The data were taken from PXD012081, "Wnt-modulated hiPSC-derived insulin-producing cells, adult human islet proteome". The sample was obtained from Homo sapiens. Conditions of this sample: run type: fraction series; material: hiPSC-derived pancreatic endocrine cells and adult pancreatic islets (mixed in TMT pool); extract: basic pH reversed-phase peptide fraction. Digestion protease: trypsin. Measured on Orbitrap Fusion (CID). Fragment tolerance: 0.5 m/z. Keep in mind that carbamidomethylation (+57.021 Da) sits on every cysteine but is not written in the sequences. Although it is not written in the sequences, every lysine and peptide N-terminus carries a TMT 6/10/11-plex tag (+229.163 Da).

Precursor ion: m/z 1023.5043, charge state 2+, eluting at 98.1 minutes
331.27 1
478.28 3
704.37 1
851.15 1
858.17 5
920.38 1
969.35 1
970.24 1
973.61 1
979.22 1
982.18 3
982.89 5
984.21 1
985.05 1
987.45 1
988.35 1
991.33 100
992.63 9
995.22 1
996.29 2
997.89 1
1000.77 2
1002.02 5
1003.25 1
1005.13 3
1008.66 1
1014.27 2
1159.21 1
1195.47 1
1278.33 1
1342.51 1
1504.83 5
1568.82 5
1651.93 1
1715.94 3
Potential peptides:
#1 TFPEM[Oxidation]QFFQQENVR - 0.90
Molecular formula: C89[13C]4H137N22[15N]O27S | Monoisotopic mass: 2044.9880 Da | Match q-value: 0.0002 | From protein: TBC1 domain family member 5 (TBC1D5, Q92609)
Peak annotations: y13^2+ at 858.17 | y12 at 1568.82 | b2 at 478.28 | y13 at 1715.94 | prec-18^2+ at 1014.27